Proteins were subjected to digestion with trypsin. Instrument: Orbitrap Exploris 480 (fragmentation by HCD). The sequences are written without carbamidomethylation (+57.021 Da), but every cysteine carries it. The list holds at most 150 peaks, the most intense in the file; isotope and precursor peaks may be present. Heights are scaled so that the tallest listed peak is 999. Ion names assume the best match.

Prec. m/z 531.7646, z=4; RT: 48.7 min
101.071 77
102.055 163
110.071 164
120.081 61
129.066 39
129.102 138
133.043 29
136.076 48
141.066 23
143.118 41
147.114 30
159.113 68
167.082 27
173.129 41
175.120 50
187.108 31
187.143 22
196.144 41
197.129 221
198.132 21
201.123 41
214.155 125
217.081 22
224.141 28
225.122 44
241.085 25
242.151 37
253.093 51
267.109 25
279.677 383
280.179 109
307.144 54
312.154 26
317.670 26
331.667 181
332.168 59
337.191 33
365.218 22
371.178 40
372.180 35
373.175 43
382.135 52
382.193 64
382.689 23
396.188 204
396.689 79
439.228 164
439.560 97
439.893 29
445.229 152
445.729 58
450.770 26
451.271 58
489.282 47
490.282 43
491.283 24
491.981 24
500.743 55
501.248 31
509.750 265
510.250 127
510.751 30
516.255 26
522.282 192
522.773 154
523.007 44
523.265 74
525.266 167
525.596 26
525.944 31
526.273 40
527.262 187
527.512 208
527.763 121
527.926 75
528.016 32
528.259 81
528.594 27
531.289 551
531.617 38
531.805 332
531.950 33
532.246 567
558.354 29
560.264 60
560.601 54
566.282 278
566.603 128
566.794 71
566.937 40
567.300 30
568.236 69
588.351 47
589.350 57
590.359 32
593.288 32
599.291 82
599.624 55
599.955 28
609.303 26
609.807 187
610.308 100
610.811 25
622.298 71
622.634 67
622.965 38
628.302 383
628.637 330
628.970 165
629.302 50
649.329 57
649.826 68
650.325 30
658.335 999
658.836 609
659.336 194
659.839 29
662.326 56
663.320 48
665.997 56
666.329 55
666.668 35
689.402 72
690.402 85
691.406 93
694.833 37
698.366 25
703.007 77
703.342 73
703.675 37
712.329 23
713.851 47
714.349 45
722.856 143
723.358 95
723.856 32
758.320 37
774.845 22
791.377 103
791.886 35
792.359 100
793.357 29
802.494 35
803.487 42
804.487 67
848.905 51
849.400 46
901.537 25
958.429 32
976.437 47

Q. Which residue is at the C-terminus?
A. R (arginine).

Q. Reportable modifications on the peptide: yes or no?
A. No modification to report.

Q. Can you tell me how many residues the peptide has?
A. Residues: 18.

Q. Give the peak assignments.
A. 101.07 = a1; 102.06 = E immonium; 110.07 = H immonium; 159.11 = SV-CO internal; 173.13 = LS-CO internal; 175.12 = y1; 187.11 = SV internal; 201.12 = LS internal; 214.16 = a2; 217.08 = ES internal; 224.14 = b2-H2O; 225.12 = b2-NH3; 242.15 = b2; 253.09 = DH internal; 267.11 = HE internal; 279.68 = y4++; 280.18 = y4++ isotope; 312.15 = b3-NH3; 331.67 = b6-H2O++; 332.17 = b6-H2O++ isotope; 337.19 = y5++; 382.14 = DHE internal; 396.19 = b7-H2O++; 396.69 = b7-H2O++ isotope; 439.23 = y11+++; 439.56 = y11+++ isotope; 439.89 = y11+++ 2nd isotope; 445.23 = y7++; 445.73 = y7++ isotope; 500.74 = y8-H2O++; 501.25 = y8-H2O++ isotope; 509.75 = y8++; 510.25 = y8++ isotope; 510.75 = y8++ 2nd isotope; 525.27 = b5-H2O; 526.27 = b5-H2O isotope; 527.26 = p-H2O++++; 527.51 = p-NH3++++; 527.76 = p-NH3++++ isotope; 527.93 = y13+++; 528.02 = p-NH3++++ 2nd isotope; 528.26 = y13+++ isotope; 528.59 = y13+++ 2nd isotope; 558.35 = y4; 599.29 = y15+++; 599.62 = y15+++ isotope; 599.96 = y15+++ 2nd isotope; 609.81 = y10++; 610.31 = y10++ isotope; 610.81 = y10++ 2nd isotope; 628.30 = y16+++; 628.64 = y16+++ isotope; 628.97 = y16+++ 2nd isotope; 629.30 = y16+++ 3rd isotope; 649.33 = y11-H2O++; 649.83 = y11-NH3++; 650.33 = y11-NH3++ isotope; 658.34 = y11++; 658.84 = y11++ isotope; 659.34 = y11++ 2nd isotope; 659.84 = y11++ 3rd isotope; 662.33 = b6-H2O; 666.00 = y17+++; 666.33 = y17+++ isotope; 666.67 = y17+++ 2nd isotope; 713.85 = y12-H2O++; 714.35 = y12-H2O++ isotope; 722.86 = y12++; 723.36 = y12++ isotope; 723.86 = y12++ 2nd isotope; 774.85 = b14-H2O++; 792.36 = b7-NH3; 793.36 = b7-NH3 isotope; 848.91 = y14++; 849.40 = y14++ isotope; 976.44 = b9-NH3

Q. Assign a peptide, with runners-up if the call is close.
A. QLSVDHEPSIESEDIRNR
Est. probability: 0.99
Close rivals: -

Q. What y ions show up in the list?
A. y1, y4, y5, y7, y8, y10, y11, y12, y13, y14, y15, y16 and y17.

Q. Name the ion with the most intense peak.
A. m/z 658.335 is labelled y11++, which refers to the last 11 residues (PSIESEDIRNR), charge 2+.

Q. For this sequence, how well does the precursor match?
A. Calc. m/z 531.7634, error +2.3 ppm.

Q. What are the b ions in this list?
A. b2.